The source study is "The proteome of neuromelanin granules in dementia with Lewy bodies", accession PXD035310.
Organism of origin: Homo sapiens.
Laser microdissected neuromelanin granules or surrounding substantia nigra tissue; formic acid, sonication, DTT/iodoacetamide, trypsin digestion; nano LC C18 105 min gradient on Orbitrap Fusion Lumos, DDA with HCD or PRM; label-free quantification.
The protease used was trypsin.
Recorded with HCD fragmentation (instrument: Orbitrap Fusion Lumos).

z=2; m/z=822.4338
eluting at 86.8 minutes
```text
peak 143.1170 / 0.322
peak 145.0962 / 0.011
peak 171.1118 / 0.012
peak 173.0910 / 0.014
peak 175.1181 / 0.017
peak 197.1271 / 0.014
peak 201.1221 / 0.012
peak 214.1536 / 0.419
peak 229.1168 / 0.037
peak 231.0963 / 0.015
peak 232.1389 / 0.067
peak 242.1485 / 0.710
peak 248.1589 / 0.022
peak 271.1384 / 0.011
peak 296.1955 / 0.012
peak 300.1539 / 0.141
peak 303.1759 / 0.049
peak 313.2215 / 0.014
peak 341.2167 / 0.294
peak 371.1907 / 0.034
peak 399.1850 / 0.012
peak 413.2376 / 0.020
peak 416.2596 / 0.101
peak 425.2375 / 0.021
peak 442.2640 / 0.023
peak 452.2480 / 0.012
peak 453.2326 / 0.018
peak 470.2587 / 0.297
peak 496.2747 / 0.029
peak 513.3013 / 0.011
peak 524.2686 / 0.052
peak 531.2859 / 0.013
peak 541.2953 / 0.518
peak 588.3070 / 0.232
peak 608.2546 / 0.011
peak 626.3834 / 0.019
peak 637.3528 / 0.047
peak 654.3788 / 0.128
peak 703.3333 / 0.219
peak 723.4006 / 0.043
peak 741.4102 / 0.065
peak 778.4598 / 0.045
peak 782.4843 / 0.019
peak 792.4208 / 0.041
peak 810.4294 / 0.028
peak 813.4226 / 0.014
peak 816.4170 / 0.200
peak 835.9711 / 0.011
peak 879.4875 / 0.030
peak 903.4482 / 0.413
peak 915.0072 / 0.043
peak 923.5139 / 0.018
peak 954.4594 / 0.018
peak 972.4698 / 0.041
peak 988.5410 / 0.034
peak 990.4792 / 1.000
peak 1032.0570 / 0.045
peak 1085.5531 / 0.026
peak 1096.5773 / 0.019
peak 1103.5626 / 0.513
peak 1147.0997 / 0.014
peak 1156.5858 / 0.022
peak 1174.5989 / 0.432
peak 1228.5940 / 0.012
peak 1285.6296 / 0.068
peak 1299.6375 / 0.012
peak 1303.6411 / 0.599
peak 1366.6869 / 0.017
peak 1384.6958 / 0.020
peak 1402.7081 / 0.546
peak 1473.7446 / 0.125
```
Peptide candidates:
  (cam)-LAVEALSSLDGDLAGR 40%
Observed mass: 1642.853 Da
Annotated peaks: 175.1181 (y1); 232.1389 (y2); 303.1759 (y3); 416.2596 (y4); 531.2859 (y5); 588.3070 (y6); 703.3333 (y7); 816.4170 (y8); 903.4482 (y9); 990.4792 (y10); 1103.5626 (y11); 1174.5989 (y12); 1303.6411 (y13); 1402.7081 (y14); 1473.7446 (y15); 171.1118 (b1); 242.1485 (b2); 341.2167 (b3); 470.2587 (b4); 541.2953 (b5); 654.3788 (b6); 741.4102 (b7); 1228.5940 (b12); 972.4698 (y10-H2O); 1085.5531 (y11-H2O); 1156.5858 (y12-H2O); 1285.6296 (y13-H2O); 1384.6958 (y14-H2O); 452.2480 (b4-H2O); 723.4006 (b7-H2O); 810.4294 (b8-H2O); 923.5139 (b9-H2O); 143.1170 (a1); 214.1536 (a2); 313.2215 (a3); 442.2640 (a4); 513.3013 (a5); 626.3834 (a6); 813.4226 (p-H2O^2); 201.1221 (internal-LS); 229.1168 (internal-VE); 300.1539 (internal-AVE); 371.1907 (internal-AVEA); 413.2376 (internal-VEAL)